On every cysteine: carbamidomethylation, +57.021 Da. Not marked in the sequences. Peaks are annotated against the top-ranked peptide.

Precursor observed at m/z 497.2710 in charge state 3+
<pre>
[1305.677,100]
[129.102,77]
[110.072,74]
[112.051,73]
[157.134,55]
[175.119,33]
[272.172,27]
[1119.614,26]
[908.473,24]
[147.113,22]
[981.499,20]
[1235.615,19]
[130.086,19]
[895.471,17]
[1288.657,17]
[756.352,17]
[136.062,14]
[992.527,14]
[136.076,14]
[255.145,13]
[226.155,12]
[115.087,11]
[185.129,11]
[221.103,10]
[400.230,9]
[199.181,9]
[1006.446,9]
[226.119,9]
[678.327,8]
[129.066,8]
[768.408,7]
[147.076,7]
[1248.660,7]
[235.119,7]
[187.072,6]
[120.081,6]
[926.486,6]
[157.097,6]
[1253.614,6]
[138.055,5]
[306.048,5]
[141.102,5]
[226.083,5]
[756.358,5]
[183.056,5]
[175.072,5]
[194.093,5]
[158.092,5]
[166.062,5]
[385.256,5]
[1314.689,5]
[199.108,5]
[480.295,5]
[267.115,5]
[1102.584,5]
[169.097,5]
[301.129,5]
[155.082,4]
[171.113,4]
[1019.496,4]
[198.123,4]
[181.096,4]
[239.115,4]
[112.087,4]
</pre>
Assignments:
y1 +R 175.12
y3 +PL 385.26
y10 1119.61
y11 +E 1248.66
y12 +G 1305.68
b2 +AI 185.13
y1-17 158.09
y10-17 1102.58
y12-17 1288.66
a2 157.13
imm(H) 110.07
imm(R-17) 112.09
Plausible peptides:
1) AIGEANAAHNRPLR: 90%
Mods: none; Calculated mass: 1488.7910 Da; Share of listed intensity explained: 36%; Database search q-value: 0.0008; Source protein: Arginine-hydroxylase NDUFAF5, mitochondrial (LOC118280430, A0A9R0DJ64); Position in protein: 268-281; Residues the ladder does not order: A1-I2, A5-R11, P12-L13

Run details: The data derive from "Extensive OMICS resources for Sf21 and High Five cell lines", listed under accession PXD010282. The study's record names Spodoptera frugiperda and Trichoplusia ni. Sample conditions: strain: Sf21; material: cells; extract: tryptic peptides, high pH reversed-phase prefractionated; method: MaxQuant Andromeda peak list, HCD FTMS. Peptides were produced with trypsin as the protease. Peaks come from MaxQuant's processed lists, in which most multiply charged fragments are given as 1+.